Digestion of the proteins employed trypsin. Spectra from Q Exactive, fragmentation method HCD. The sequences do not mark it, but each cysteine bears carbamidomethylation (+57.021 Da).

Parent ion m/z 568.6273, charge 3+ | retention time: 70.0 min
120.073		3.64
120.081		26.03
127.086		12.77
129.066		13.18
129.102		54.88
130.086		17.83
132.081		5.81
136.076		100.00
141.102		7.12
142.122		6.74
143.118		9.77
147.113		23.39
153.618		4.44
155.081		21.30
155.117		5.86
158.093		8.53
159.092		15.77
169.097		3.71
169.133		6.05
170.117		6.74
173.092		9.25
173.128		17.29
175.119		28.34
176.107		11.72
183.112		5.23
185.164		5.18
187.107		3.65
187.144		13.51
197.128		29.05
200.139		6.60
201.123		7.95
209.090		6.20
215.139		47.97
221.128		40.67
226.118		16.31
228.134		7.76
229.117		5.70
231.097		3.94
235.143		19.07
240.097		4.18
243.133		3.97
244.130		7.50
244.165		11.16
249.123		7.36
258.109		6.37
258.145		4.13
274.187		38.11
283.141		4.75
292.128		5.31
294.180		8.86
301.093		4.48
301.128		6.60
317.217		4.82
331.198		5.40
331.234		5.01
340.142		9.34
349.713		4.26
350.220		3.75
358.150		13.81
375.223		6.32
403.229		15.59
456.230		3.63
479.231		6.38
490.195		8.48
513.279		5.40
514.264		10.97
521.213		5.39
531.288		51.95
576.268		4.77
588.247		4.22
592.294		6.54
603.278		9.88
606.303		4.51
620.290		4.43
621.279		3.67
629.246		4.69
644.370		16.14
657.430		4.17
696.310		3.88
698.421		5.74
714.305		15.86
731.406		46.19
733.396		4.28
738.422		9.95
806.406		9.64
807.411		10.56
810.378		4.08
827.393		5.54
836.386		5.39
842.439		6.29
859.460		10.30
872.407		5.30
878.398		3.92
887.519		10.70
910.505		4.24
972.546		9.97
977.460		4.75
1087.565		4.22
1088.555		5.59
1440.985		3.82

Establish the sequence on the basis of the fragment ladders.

The neutral mass calculated from the precursor m/z 568.6273 and charge 3+ is 1702.860 Da.

y ions: C-terminus first, starting mass water plus a proton (19.018):
y1 175.119: +156.101 = R
y2 274.187: +99.068 = V
y3 403.229: +129.042 = E
y4 531.288: +128.059 = Q
y5 644.370: +113.082 = L/I
y6 731.406: +87.036 = S
y7 859.460: +128.054 = Q
y8 972.546: +113.086 = L/I
y9 1087.565: +115.019 = D
Between the last y ion and the whole peptide (MH+): 616.30 = a stretch that the mass alone does not identify

Combined: {616.30}DLQSLQEVR. These steps give only the mass of each gap. Each L may be isoleucine.

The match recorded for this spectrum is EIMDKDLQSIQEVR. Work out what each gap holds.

616.30 Da is EIMDK, whose residues add up to 616.289.
Total: 1702.856 Da calculated, 1702.860 Da from the precursor.

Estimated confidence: high, 99%
Explained peaks: 158.093 y1-NH3+; 175.119 y1+; 215.139 a2+; 243.133 b2+; 274.187 y2+; 358.150 b6-NH3++; 403.229 y3+; 490.195 int MDKD; 513.279 y4-H2O+; 514.264 y4-NH3+; 531.288 y4+; 644.370 y5+; 714.305 b6-H2O+; 731.406 y6+; 827.393 b7-H2O+; 842.439 y7-NH3+; 859.460 y7+; 972.546 y8+; 1087.565 y9+